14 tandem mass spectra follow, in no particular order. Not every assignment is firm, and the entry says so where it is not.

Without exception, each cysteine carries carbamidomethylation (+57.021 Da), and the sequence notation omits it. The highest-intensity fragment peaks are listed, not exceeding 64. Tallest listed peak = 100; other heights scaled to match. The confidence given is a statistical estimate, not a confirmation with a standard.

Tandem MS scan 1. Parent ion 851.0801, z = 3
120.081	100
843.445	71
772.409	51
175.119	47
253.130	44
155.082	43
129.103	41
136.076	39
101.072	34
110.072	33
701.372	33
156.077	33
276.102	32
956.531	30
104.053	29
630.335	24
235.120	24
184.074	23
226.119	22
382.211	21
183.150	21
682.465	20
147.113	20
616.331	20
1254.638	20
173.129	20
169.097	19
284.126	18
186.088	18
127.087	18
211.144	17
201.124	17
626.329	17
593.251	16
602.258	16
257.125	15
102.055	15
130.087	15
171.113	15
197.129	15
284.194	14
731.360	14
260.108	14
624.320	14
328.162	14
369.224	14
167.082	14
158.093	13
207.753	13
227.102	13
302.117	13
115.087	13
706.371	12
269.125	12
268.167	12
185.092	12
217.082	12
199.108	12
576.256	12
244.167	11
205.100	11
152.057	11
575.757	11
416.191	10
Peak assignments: 175.119 is y1 +R, 630.335 is y6, 701.372 is y7 +A, 772.409 is y8 +A, 843.445 is y9 +A, 956.531 is y10 +I, 186.088 is b2 +AN, 269.125 is b3-H2O, 382.211 is b4-H2O, 602.258 is b11-H2O^2, 158.093 is a2, 257.125 is internal AAN, 328.162 is internal AAAN, 101.072 is imm(Q), 104.053 is imm(M), 110.072 is imm(H)
Peptide candidates:
#1 ANTISHVDTTT(ph)MQLIAAANAQAAR via the M+2 peak (confidence 0.35)
#2 ANTISHVDT(ph)TTMQLIAAANAQAAR via the M+2 peak (confidence 0.20)
#3 ANT(ph)ISHVDTTTMQLIAAANAQAAR via the M+2 peak (confidence 0.15)
#4 ANTISHVDTT(ph)TMQLIAAANAQAAR via the M+2 peak (confidence 0.15)
#5 anything else (confidence 0.15)
Species: Neurospora crassa
Observed mass: 2550.218 Da (M+2 peak)

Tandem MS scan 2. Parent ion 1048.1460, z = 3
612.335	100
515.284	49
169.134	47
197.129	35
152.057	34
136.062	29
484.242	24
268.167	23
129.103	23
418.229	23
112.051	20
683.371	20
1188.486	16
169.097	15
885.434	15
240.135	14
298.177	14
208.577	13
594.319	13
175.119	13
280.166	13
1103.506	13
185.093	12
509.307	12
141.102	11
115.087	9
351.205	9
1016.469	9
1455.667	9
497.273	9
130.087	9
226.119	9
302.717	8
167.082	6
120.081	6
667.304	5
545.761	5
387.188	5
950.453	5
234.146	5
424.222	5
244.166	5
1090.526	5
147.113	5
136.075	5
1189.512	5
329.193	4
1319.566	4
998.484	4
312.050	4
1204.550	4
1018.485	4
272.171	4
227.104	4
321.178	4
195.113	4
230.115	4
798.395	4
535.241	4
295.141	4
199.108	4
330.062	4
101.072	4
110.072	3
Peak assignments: 147.113 is y1 +K, 234.146 is y2 +S, 321.178 is y3 +S, 418.229 is y4 +P, 515.284 is y5 +P, 612.335 is y6 +P, 683.371 is y7 +A, 798.395 is y8 +D, 885.434 is y9 +S, 1016.469 is y10 +M, 1103.506 is y11 +S, 1204.550 is y12 +T, 1319.566 is y13 +D, 1188.486 is b11, 1455.667 is b14 +PVA, 129.103 is y1-H2O, 130.087 is y1-NH3, 497.273 is y5-H2O, 594.319 is y6-H2O, 226.119 is b2-H2O, 227.104 is b2-NH3, 667.304 is b6-H3PO4, 1090.526 is b11-H3PO4, 545.761 is b11-H3PO4^2, 141.102 is internal PA-CO, 167.082 is internal PS-H2O, 169.097 is internal PA, 169.134 is internal PV-CO, 185.093 is internal PS, 195.113 is internal PP, 197.129 is internal PV, 240.135 is internal PAA, 268.167 is internal APV, 280.166 is internal PVT-H2O, 298.177 is internal PVT, 387.188 is internal VTAD, 424.222 is internal PSPAA, 484.242 is internal PVTAD, 101.072 is imm(Q)
Peptide candidates:
#1 DKES(ph)PQPSPAAPVAPVTADTSMSDAPPPSSK (confidence 0.80)
#2 DKESPQPS(ph)PAAPVAPVTADTSMSDAPPPSSK (confidence 0.20)
Species: Neurospora crassa
Observed mass: 3141.416 Da

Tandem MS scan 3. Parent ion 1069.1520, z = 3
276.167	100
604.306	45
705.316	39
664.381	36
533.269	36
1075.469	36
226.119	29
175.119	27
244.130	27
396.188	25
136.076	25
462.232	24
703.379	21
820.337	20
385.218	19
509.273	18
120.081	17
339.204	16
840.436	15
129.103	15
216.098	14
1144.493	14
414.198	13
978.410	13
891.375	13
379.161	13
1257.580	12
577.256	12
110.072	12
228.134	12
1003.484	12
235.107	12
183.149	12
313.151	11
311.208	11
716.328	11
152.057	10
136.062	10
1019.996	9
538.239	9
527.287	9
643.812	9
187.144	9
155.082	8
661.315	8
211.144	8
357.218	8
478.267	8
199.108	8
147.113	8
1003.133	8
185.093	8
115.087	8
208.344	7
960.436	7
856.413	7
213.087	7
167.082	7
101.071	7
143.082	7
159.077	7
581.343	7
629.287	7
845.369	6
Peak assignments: 175.119 is y1 +R, 276.167 is y2 +T, 462.232 is y4 +AD, 577.256 is y5 +D, 705.316 is y7 +GA, 820.337 is y8 +D, 891.375 is y9 +A, 978.410 is y10 +S, 1075.469 is y11 +P, 538.239 is y11^2, 143.082 is b2 +AA, 244.130 is b3 +T, 357.218 is b4 +I, 1144.493 is y12-H3PO4, 1257.580 is y13-H3PO4, 629.287 is y13-H3PO4^2, 226.119 is b3-H2O, 339.204 is b4-H2O, 527.287 is b6-H2O, 115.087 is a2, 159.077 is internal SA, 167.082 is internal PS-H2O, 183.149 is internal PL-CO, 185.093 is internal PS, 199.108 is internal TP, 211.144 is internal PL, 216.098 is internal SQ, 235.107 is internal YA, 101.071 is imm(Q), 136.076 is imm(Y)
Peptide candidates:
#1 AATISTPLSASNGLDYASQLS(ph)PSADGADADTR via the M+2 peak (confidence 0.90)
Modifications: phosphorylation on S21
Explained intensity: 53%
Bonds covered: 12 of 31
Species: Neurospora crassa
Observed mass: 3204.434 Da (M+2 peak)

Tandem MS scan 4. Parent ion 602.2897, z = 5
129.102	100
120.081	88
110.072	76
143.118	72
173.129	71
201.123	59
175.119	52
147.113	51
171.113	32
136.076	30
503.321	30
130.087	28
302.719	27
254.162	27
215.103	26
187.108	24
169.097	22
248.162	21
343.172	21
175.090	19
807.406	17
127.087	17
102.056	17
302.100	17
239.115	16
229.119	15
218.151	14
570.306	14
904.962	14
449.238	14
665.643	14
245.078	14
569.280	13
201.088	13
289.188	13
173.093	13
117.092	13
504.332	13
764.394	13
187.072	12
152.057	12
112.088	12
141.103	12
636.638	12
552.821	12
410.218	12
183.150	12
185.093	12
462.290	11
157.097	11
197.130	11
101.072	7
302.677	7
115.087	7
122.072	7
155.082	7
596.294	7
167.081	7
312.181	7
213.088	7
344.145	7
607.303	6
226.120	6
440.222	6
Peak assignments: 147.113 is y1 +K, 248.162 is y2 +T, 462.290 is y4 +LT, 807.406 is y7 +TED, 764.394 is y13^2, 171.113 is b2 +AV, 129.102 is y1-H2O, 130.087 is y1-NH3, 904.962 is y16-H3PO4^2, 143.118 is a2, 302.100 is internal DEG, 344.145 is internal VED, 102.056 is imm(E), 110.072 is imm(H)
Peptide candidates:
#1 AVVEDEGISLSPDS(ph)PKKTEHTEDLTTK via the M+1 peak (confidence 0.45)
#2 AVVEDEGISLS(ph)PDSPKKTEHTEDLTTK via the M+1 peak (confidence 0.25)
#3 AVVEDEGIS(ph)LSPDSPKKTEHTEDLTTK via the M+1 peak (confidence 0.10)
#4 anything else (confidence 0.20)
Observed mass: 3006.412 Da (M+1 peak)

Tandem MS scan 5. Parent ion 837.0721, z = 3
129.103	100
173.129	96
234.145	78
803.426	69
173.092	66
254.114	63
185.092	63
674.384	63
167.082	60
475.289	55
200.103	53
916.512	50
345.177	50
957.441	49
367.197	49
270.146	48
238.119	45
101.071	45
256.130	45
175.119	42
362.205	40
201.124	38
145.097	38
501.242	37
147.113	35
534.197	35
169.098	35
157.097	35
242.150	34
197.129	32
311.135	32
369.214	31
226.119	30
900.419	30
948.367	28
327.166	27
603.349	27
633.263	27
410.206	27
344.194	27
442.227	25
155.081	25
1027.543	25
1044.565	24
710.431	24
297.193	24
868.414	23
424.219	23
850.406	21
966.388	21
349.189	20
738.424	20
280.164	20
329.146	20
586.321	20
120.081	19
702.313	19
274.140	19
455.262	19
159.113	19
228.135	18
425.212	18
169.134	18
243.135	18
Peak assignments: 147.113 is y1 +K, 234.145 is y2 +S, 362.205 is y3 +Q, 475.289 is y4 +L, 603.349 is y5 +Q, 674.384 is y6 +A, 803.426 is y7 +E, 916.512 is y8 +L, 1044.565 is y9 +Q, 185.092 is b2 +SP, 966.388 is b11, 129.103 is y1-H2O, 344.194 is y3-H2O, 345.177 is y3-NH3, 173.092 is y3-NH3^2, 586.321 is y5-NH3, 1027.543 is y9-NH3, 167.082 is b2-H2O, 254.114 is b3-H3PO4, 367.197 is b4-H3PO4, 534.197 is b5-H2O, 633.263 is b6-H2O, 868.414 is b11-H3PO4, 157.097 is a2, 173.129 is internal IS-CO, 200.103 is internal AQ, 201.124 is internal IS, 238.119 is internal PSA-H2O, 242.150 is internal QL, 243.135 is internal LE, 256.130 is internal PSA, 311.135 is internal EAQ-H2O, 327.166 is internal PSAA, 329.146 is internal EAQ, 442.227 is internal AQLE, 101.071 is imm(Q)
Peptide candidates:
#1 SPS(ph)ISVGGGGSPSAATAQLEAQLQSK via the M+1 peak (confidence 0.80)
#2 S(ph)PSISVGGGGSPSAATAQLEAQLQSK via the M+1 peak (confidence 0.15)
Species: Neurospora crassa
Observed mass: 2508.194 Da (M+1 peak)

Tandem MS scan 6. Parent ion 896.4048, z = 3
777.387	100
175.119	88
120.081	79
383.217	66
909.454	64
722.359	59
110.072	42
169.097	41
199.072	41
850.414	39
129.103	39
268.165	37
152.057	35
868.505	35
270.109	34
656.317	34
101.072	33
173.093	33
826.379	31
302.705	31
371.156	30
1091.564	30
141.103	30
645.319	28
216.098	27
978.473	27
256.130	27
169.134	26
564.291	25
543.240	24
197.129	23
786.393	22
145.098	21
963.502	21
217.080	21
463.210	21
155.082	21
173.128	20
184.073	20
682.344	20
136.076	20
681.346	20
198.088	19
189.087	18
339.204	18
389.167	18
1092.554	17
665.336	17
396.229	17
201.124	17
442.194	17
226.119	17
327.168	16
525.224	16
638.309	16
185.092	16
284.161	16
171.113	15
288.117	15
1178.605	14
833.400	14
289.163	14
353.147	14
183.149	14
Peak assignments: 175.119 is y1 +R, 383.217 is y3 +AH, 656.317 is y6 +SAD, 909.454 is y9 +PGV, 826.379 is y15^2, 217.080 is b2 +DT, 288.117 is b3 +A, 389.167 is b4 +T, 638.309 is y6-H2O, 978.473 is y10-H3PO4, 1091.564 is y11-H3PO4, 777.387 is y15-H3PO4^2, 199.072 is b2-H2O, 270.109 is b3-H2O, 371.156 is b4-H2O, 442.194 is b5-H2O, 543.240 is b6-H2O, 189.087 is a2, 463.210 is internal PPMH, 110.072 is imm(H)
Peptide candidates:
#1 DTATATLASMAPPMHIS(ph)PGVSADAHR via the M+2 peak (confidence 0.90)
Modifications: phosphorylation on S17
Explained intensity: 40%
Bonds covered: 8 of 25
Species: Neurospora crassa
Observed mass: 2686.193 Da (M+2 peak)

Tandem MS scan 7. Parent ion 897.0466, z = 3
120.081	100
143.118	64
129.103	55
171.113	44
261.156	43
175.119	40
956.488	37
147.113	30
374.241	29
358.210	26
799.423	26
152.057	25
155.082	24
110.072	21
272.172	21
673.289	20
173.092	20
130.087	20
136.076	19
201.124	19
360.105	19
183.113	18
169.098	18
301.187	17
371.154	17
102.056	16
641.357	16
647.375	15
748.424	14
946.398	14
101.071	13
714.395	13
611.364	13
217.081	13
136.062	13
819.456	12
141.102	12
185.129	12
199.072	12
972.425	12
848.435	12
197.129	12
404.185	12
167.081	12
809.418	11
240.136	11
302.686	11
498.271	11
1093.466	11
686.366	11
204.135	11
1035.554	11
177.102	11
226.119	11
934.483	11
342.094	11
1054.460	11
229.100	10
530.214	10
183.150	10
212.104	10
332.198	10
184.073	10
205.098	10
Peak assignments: 147.113 is y1 +K, 204.135 is y2 +G, 261.156 is y3 +G, 374.241 is y4 +I, 647.375 is y7 +SSV, 748.424 is y8 +T, 819.456 is y9 +A, 934.483 is y10 +D, 173.092 is b2 +AT, 129.103 is y1-H2O, 130.087 is y1-NH3, 155.082 is b2-H2O, 371.154 is b4-H3PO4, 102.056 is imm(E), 120.081 is imm(F)
Peptide candidates:
#1 ATES(ph)IAGESVANSEFT(ph)DATSSVIGGK via the M+1 peak (confidence 0.25)
#2 ATES(ph)IAGESVANS(ph)EFTDATSSVIGGK via the M+1 peak (confidence 0.20)
#3 ATES(ph)IAGES(ph)VANSEFTDATSSVIGGK via the M+1 peak (confidence 0.20)
#4 ATESIAGES(ph)VANSEFT(ph)DATSSVIGGK via the M+1 peak (confidence 0.05)
#5 anything else (confidence 0.30)
Observed mass: 2688.118 Da (M+1 peak)

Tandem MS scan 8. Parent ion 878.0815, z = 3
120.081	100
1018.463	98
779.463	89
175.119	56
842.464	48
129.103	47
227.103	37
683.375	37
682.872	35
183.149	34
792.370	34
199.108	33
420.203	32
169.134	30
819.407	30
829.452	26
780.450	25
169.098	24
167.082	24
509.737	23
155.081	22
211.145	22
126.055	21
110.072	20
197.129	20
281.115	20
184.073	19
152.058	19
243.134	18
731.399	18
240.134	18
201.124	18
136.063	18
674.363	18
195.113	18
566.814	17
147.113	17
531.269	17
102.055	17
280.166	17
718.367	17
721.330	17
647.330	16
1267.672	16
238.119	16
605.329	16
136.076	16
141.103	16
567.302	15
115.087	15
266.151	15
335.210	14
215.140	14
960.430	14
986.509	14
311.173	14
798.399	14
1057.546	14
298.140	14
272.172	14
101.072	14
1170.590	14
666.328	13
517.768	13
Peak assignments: 175.119 is y1 +R, 420.203 is y3 +NM, 721.330 is y6 +SVD, 792.370 is y7 +A, 1018.463 is y9 +PE, 509.737 is y9^2, 155.081 is b2 +GP, 798.399 is b9, 102.055 is imm(E)
Peptide candidates:
#1 GPLGGESSLPS(ph)PVLEIPEASVDNMR via the M+1 peak (confidence 0.80)
#2 anything else (confidence 0.20)
Observed mass: 2631.223 Da (M+1 peak)

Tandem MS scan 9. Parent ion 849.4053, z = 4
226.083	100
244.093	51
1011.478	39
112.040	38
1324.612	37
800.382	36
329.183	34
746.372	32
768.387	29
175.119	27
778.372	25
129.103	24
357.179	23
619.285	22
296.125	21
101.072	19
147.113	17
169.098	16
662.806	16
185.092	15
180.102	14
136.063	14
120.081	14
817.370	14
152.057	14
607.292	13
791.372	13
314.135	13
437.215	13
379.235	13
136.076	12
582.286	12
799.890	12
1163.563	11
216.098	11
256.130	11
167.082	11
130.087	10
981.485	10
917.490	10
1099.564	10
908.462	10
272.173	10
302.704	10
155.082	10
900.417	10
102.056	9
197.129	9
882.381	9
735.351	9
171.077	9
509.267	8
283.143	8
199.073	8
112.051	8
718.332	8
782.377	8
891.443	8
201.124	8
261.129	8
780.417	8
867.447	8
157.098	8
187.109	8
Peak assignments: 147.113 is y1 +K, 607.292 is y6, 735.351 is y7 +Q, 882.381 is y8 +M(ox), 1163.563 is y11 +PAI, 582.286 is y11^2, 129.103 is y1-H2O, 130.087 is y1-NH3, 261.129 is y2-NH3, 1099.564 is y11-CH4SO, 908.462 is b9-H3PO4, 101.072 is a1
Peptide candidates:
#1 QLS(ph)IGNGQQIPGPGQASQTSLSPAIM(ox)QGGSQMK via the M+2 peak (confidence 0.25)
#2 QLSIGNGQQIPGPGQASQTSLS(ph)PAIM(ox)QGGSQMK via the M+2 peak (confidence 0.15)
#3 QLSIGNGQQIPGPGQAS(ph)QTSLSPAIM(ox)QGGSQMK via the M+2 peak (confidence 0.10)
#4 QLSIGNGQQIPGPGQASQTS(ph)LSPAIM(ox)QGGSQMK via the M+2 peak (confidence 0.05)
#5 anything else (confidence 0.45)
Observed mass: 3393.592 Da (M+2 peak)

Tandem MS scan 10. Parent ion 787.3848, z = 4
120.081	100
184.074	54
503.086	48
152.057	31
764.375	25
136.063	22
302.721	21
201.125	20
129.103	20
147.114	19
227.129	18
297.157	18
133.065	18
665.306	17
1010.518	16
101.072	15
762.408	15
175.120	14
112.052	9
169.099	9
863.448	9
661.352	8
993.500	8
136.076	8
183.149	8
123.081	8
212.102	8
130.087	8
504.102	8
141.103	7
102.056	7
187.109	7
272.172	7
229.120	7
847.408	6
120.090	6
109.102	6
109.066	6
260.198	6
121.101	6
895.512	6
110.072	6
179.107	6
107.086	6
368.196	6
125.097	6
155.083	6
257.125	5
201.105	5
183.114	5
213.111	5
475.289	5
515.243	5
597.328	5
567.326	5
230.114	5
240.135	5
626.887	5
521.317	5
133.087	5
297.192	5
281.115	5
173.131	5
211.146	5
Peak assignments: 147.114 is y1 +K, 260.198 is y2 +L, 475.289 is y4 +QS, 661.352 is y6 +AD, 762.408 is y7 +T, 863.448 is y8 +T, 1010.518 is y9 +F, 665.306 is b5, 764.375 is b6 +V, 129.103 is y1-H2O, 130.087 is y1-NH3, 993.500 is y9-NH3, 567.326 is b5-H3PO4, 847.408 is b7-H2O, 895.512 is b8-H3PO4, 212.102 is internal AAS-H2O, 230.114 is internal AAS, 257.125 is internal NAA, 297.157 is internal QPA, 368.196 is internal PAQA, 101.072 is imm(Q), 120.081 is imm(F)
Peptide candidates:
#1 RLS(ph)DLVTQPAQAFNAASDAVFTTADQSLK via the M+1 peak (confidence 0.85)
#2 anything else (confidence 0.15)
Modifications: phosphorylation on S3
Explained intensity: 42%
Bonds covered: 9 of 28
Species: Neurospora crassa
Observed mass: 3145.510 Da (M+1 peak)

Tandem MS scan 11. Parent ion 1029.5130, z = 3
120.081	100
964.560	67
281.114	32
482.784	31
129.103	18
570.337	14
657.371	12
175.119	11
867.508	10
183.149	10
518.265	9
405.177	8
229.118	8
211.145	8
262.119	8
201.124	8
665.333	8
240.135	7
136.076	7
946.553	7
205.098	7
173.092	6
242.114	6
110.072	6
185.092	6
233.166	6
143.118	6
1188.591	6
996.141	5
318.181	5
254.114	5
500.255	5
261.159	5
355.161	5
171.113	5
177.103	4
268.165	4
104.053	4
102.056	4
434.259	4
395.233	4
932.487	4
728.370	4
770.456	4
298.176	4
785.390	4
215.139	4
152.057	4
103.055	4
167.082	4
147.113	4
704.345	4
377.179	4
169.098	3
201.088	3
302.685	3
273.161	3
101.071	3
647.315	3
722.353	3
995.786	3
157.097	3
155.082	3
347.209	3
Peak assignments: none
Peptide candidates: unassigned
Observed mass: 3085.517 Da

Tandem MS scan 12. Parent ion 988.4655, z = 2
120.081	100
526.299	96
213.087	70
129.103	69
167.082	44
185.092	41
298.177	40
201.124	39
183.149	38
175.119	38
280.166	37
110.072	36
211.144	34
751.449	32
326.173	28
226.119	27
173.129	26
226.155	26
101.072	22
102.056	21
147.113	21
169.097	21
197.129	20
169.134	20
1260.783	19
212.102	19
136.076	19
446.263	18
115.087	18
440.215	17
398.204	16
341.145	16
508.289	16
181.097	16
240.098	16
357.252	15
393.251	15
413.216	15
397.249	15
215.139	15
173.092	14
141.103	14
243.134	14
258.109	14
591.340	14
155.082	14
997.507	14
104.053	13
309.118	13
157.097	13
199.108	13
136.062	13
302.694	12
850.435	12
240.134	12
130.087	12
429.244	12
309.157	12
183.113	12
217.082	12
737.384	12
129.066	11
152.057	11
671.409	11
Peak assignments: 175.119 is y1 +R, 850.435 is y8, 997.507 is y9 +F, 243.134 is b2 +LE, 215.139 is a2, 102.056 is imm(E), 120.081 is imm(F)
Peptide candidates:
#1 LEIPS(ph)PGGFFSELSSATR via the M+1 peak (confidence 0.40)
#2 anything else (confidence 0.60)
Observed mass: 1974.916 Da (M+1 peak)

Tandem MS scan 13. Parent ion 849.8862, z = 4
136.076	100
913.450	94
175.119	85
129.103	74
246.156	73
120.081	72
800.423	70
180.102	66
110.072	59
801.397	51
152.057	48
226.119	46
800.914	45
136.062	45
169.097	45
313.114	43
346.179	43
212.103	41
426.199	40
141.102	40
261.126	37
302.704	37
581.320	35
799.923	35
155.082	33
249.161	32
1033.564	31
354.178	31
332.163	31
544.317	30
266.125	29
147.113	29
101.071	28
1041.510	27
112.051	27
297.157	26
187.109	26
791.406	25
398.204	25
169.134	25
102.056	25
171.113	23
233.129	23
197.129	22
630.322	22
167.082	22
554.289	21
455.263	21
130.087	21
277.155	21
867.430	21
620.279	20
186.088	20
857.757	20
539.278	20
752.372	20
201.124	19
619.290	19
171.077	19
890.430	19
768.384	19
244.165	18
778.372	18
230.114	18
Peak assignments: 175.119 is y1 +R, 246.156 is y2 +A, 913.450 is y8, 1041.510 is y9 +Q, 277.155 is b2 +IY, 346.179 is b3-H3PO4, 630.322 is b6-H3PO4, 249.161 is a2, 297.157 is internal QPA, 354.178 is internal QQP, 101.071 is imm(Q), 110.072 is imm(H), 136.076 is imm(Y)
Peptide candidates:
#1 IYS(ph)VGQPYPPRLS(ph)PDTSAHQQPAQQQDAR via the M+1 peak (confidence 0.50)
#2 IYS(ph)VGQPYPPRLSPDTS(ph)AHQQPAQQQDAR via the M+1 peak (confidence 0.15)
#3 IYS(ph)VGQPYPPRLSPDT(ph)SAHQQPAQQQDAR via the M+1 peak (confidence 0.10)
#4 anything else (confidence 0.25)
Observed mass: 3395.516 Da (M+1 peak)

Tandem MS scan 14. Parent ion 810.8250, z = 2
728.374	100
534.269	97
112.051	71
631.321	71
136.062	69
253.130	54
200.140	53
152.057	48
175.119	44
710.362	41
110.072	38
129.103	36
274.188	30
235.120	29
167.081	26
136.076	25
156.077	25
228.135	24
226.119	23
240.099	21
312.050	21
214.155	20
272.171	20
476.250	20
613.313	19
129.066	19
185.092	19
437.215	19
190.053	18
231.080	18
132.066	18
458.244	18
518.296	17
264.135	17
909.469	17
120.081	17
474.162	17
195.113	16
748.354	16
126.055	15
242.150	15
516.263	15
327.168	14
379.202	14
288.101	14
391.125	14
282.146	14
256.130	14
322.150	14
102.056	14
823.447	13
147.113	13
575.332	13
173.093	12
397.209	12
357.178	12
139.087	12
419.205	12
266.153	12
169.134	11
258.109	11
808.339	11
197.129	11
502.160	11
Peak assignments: 156.077 is y1 +H, 253.130 is y2 +P, 437.215 is y4 +PS, 534.269 is y5 +P, 631.321 is y6 +P, 728.374 is y7 +P, 235.120 is y2-H2O, 322.150 is y3-H2O, 419.205 is y4-H2O, 516.263 is y5-H2O, 613.313 is y6-H2O, 710.362 is y7-H2O, 258.109 is b3-H3PO4, 264.135 is internal PPS-H2O, 282.146 is internal PPS, 476.250 is internal PPPPS, 110.072 is imm(H), 120.081 is imm(F)
Peptide candidates:
#1 S(ph)STM(ox)GADFPPPPSPH (confidence 0.40)
#2 SST(ph)M(ox)GADFPPPPSPH (confidence 0.35)
#3 SS(ph)TM(ox)GADFPPPPSPH (confidence 0.20)
Species: Neurospora crassa
Observed mass: 1619.635 Da

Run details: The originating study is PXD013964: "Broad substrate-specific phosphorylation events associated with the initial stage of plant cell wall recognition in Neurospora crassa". The sample derives from Neurospora crassa. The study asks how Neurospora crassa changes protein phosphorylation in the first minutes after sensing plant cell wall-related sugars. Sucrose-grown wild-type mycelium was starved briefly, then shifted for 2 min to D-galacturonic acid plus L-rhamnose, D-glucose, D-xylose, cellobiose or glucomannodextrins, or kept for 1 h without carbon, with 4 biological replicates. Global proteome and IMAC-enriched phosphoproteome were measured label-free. The protein sample was treated with trypsin for digestion. The data come from Q Exactive.